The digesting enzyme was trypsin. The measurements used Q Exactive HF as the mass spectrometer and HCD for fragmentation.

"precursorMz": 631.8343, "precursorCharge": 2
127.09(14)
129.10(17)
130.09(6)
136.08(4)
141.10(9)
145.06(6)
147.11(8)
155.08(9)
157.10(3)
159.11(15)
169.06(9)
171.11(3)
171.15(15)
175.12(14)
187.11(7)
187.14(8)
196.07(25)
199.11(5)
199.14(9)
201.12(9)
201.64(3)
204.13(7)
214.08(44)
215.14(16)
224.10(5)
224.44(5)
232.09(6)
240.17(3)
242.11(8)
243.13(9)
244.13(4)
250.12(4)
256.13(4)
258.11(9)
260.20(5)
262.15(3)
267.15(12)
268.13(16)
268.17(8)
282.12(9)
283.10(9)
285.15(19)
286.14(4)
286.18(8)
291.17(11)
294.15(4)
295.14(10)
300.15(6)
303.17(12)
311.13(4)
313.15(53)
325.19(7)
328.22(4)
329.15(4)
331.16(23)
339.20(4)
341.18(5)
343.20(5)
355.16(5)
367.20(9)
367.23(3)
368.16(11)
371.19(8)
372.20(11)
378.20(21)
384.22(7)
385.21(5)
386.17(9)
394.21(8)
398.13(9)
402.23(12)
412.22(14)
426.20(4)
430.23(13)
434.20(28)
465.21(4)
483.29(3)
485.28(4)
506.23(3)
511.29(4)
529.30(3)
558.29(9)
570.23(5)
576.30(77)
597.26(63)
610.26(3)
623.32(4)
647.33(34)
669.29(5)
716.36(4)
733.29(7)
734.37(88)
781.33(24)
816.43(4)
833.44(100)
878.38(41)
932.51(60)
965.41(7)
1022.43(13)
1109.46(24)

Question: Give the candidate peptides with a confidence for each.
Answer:
1. GSSVVVSAPTSSGK | 0.99

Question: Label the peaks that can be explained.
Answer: 147.11 (y1); 204.13 (y2); 291.17 (y3); 378.20 (y4); 576.30 (y6); 647.33 (y7); 734.37 (y8); 833.44 (y9); 932.51 (y10); 145.06 (b2); 232.09 (b3); 331.16 (b4); 430.23 (b5); 529.30 (b6); 129.10 (y1-H2O); 130.09 (y1-NH3); 187.11 (y2-NH3); 558.29 (y6-H2O); 716.36 (y8-H2O); 214.08 (b3-H2O); 313.15 (b4-H2O); 412.22 (b5-H2O); 511.29 (b6-H2O); 303.17 (a4); 402.23 (a5); 623.32 (p-NH3^2); 171.11 (PT-CO internal); 171.15 (VV-CO internal); 199.11 (PT internal); 199.14 (VV internal); 256.13 (SAP internal); 268.13 (PTS-H2O internal); 268.17 (SVV-H2O internal); 286.14 (PTS internal); 286.18 (SVV internal)

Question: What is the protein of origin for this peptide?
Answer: DExH-box ATP-dependent RNA helicase DExH15 chloroplastic (ISE2, B9DFG3, Arabidopsis thaliana), residues 169 to 182 (shared; other genes: 3).

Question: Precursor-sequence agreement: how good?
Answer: Theoretical m/z 631.8330; mass error +2.1 ppm.